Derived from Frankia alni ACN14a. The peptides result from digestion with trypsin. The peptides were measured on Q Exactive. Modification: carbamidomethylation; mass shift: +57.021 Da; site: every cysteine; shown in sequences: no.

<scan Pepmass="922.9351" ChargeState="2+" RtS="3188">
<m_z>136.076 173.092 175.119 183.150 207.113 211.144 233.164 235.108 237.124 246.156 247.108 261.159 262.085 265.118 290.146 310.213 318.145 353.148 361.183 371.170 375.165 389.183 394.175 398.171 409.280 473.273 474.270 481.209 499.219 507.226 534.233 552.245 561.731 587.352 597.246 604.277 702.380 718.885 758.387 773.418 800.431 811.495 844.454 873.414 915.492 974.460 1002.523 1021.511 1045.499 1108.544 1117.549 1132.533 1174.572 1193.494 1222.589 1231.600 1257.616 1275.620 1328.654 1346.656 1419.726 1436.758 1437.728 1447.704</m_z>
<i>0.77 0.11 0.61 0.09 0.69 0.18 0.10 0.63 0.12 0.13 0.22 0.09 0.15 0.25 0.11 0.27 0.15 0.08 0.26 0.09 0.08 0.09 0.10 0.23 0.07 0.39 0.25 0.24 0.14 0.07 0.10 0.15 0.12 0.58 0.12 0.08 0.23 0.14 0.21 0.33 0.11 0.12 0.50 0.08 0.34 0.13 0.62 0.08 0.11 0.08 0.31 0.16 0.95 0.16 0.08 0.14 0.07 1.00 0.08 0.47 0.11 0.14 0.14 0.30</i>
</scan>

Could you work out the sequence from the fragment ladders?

Given a precursor m/z of 922.9351 and a charge of 2+, the neutral mass equals 1843.856 Da.

Beginning at water plus a proton (19.018), read the y ions from the C-terminus:
y1 175.119: +156.101 = R
y2 290.146: +115.027 = D
y3 361.183: +71.037 = A
y4 474.270: +113.087 = L/I
y5 587.352: +113.082 = L/I
y6 702.380: +115.028 = D
y7 773.418: +71.038 = A
y8 844.454: +71.036 = A
y9 915.492: +71.038 = A
y10 1002.523: +87.031 = S
y11 1117.549: +115.026 = D
y12 1174.572: +57.023 = G
y13 1275.620: +101.048 = T
y14 1346.656: +71.036 = A
y15 1447.704: +101.048 = T
MH+ exceeds the last y ion by 397.16, corresponding to an open gap

The b ladder begins at 1.007 (a proton) and is read from the N-terminus:
b2 235.108: +234.101 = maybe A + Y, or F + S, or H + P; order not shown
b3 398.171: +163.063 = Y
b4 499.219: +101.048 = T

The steps fix (234.101 Da)YTATGDSAAADLLADR, where a mass stands for residues that they leave open. L stands for leucine or isoleucine, which have the same mass.

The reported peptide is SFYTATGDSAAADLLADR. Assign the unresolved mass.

- SF: calculated 234.100, observed 234.101
The whole peptide comes to 1843.859 Da, against 1843.856 measured.

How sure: very high
What each peak is:
mz,ion
136.076,imm Y
173.092,int(TA)
175.119,y1
207.113,a2
235.108,b2
237.124,int(YT-CO)
247.108,int(YT-H2O)
265.118,int(YT)
290.146,y2
361.183,y3
398.171,b3
474.270,y4
481.209,b4-H2O
499.219,b4
552.245,b5-H2O
587.352,y5
702.380,y6
773.418,y7
844.454,y8
915.492,y9
1002.523,y10
1117.549,y11
1174.572,y12
1257.616,y13-H2O
1275.620,y13
1328.654,y14-H2O
1346.656,y14
1447.704,y15